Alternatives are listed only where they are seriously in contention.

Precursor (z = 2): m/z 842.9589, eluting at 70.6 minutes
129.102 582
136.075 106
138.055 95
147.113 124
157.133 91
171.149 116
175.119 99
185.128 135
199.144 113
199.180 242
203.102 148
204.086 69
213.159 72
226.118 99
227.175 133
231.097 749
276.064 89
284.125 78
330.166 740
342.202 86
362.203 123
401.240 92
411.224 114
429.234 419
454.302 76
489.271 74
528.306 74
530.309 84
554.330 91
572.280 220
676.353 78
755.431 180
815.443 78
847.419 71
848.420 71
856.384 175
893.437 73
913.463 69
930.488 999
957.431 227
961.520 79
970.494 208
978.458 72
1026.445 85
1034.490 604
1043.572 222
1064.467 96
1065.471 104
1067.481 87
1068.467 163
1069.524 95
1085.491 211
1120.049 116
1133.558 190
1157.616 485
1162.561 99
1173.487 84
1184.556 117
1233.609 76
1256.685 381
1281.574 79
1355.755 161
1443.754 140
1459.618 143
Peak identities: y1 +K at 147.11; y3 +TN at 362.20; y8 at 930.49; y9 +L at 1043.57; y10 +N at 1157.62; y11 +V at 1256.69; y12 +V at 1355.76; b2 +TE at 231.10; b3 +V at 330.17; b4 +V at 429.23; b5 +V at 528.31; b7 +NL at 755.43; y1-H2O at 129.10; y8-NH3 at 913.46; b4-H2O at 411.22; a2 at 203.10; a4 at 401.24; int(VV-CO) at 171.15; int(VV) at 199.14
Best hit: TEVVVNLPEQTITNK - 99%
PTMs: none
Formula: C73H125N19O26
Theoretical neutral mass: 1683.9043 Da
Precursor mass error: -0.6 ppm
Share of listed intensity explained: 51%
Bond coverage: 8 of 14
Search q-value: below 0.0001
Protein: 3-isopropylmalate dehydratase small subunit (leuD, A0A414L7V0)
Order not shown by the fragments: T1-E2, P8-I12, T13-N14
Probably mixed in: ILDC[Carbamidomethyl]VQTGYM[Oxidation]LNDK [z=2] - b2 at 227.18; b3 at 342.20; y7 at 856.38; y8 at 957.43; y9 at 1085.49; y10 at 1184.56; y12 at 1459.62

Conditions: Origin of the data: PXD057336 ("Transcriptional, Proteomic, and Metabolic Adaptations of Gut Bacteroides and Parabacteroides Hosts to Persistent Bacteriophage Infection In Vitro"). Digestion enzyme: trypsin. The instrument in this experiment was Orbitrap Exploris 480; ions were fragmented by HCD.